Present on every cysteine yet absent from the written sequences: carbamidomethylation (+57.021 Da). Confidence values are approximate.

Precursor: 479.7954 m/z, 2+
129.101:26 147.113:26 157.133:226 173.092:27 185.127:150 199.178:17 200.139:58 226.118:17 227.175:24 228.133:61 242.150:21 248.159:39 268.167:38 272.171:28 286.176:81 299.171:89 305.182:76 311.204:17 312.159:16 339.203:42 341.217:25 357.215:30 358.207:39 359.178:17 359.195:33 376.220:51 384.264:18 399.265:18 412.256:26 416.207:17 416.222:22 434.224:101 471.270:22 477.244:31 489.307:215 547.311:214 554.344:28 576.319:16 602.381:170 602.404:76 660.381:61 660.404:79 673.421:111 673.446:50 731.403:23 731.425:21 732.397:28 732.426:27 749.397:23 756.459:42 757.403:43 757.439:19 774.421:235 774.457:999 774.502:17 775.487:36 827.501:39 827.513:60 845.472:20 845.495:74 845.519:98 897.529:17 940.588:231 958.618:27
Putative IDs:
  LATAILQTK - fairly confident, 90%
PTMs: none | Elemental formula: C43H79N11O13 | Mass error: -10.0 ppm | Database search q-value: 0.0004 | Stretches of unproven order: none
Assigned peaks: 147.113 -> y(1), 248.159 -> y(2), 376.220 -> y(3), 489.307 -> y(4), 602.381 -> y(5), 673.421 -> y(6), 774.457 -> y(7), 845.519 -> y(8), 185.127 -> b(2), 286.176 -> b(3), 357.215 -> b(4), 129.101 -> y(1)-H2O, 358.207 -> y(3)-H2O, 359.195 -> y(3)-NH3, 756.459 -> y(7)-H2O, 757.439 -> y(7)-NH3, 827.501 -> y(8)-H2O, 268.167 -> b(3)-H2O, 339.203 -> b(4)-H2O, 157.133 -> a(2), 173.092 -> int AT, 199.178 -> int IL-CO, 227.175 -> int IL, 242.150 -> int LQ

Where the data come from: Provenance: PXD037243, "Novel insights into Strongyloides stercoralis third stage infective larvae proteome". The sample material stems from Strongyloides stercoralis. The study characterises the proteome of Strongyloides stercoralis infective third-stage larvae (iL3) cultured from the stool of an infected person. Identified proteins were annotated by GO and InterPro terms and screened for low homology and predicted B-cell epitopes to propose serodiagnostic candidates. There is no comparison between conditions. Sample details: material: infective third-stage larvae (iL3); time: 3 days agar plate culture; extract: RapiGest SF in TEAB lysate, tryptic digest. The peptides result from digestion with trypsin. Acquired on TripleTOF 5600.